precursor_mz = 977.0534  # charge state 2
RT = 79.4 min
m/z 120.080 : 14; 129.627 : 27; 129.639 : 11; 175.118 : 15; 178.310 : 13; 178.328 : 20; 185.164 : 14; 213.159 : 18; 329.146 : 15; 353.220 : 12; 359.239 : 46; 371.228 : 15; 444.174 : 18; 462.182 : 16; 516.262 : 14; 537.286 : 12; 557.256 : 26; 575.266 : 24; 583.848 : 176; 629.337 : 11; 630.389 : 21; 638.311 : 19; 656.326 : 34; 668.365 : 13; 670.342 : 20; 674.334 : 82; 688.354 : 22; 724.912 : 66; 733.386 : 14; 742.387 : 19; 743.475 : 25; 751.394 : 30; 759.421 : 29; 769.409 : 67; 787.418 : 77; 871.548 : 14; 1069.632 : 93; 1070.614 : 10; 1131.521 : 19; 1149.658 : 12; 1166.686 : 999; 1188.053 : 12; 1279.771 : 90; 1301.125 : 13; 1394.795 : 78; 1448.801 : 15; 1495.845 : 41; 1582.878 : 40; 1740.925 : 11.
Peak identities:
175.12 → y1
185.16 → a2
213.16 → b2
353.22 → b4-18
359.24 → y3
371.23 → b4
583.85 → y11(2+)
630.39 → y6
656.33 → b7-18
674.33 → b7
743.48 → y7
759.42 → a8
769.41 → b8-18
787.42 → b8
1069.63 → y10
1149.66 → y11-17
1166.69 → y11
1279.77 → y12
1394.80 → y13
1495.85 → y14
1582.88 → y15
Putative peptide: VLGTSTDLPPTQLSAIALR 0.99
PTMs: none; Theoretical neutral mass: 1952.0942 Da; Bond coverage: 11 of 18; Observed mass: 1952.092 Da; Specificity: one end was not made by the enzyme; Order taken from the database: V1-L2, G3-T4, P10-Q12, S14-I16, A17-L18

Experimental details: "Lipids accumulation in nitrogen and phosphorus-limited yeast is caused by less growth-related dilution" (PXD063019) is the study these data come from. Organisms in this study: Yarrowia lipolytica and Rhodotorula toruloides. Experimental condition: strain: IFO0880; material: cells; method: label-free data-dependent acquisition, Orbitrap Fusion Lumos. Proteins were digested with trypsin. Precursor fragmentation: HCD.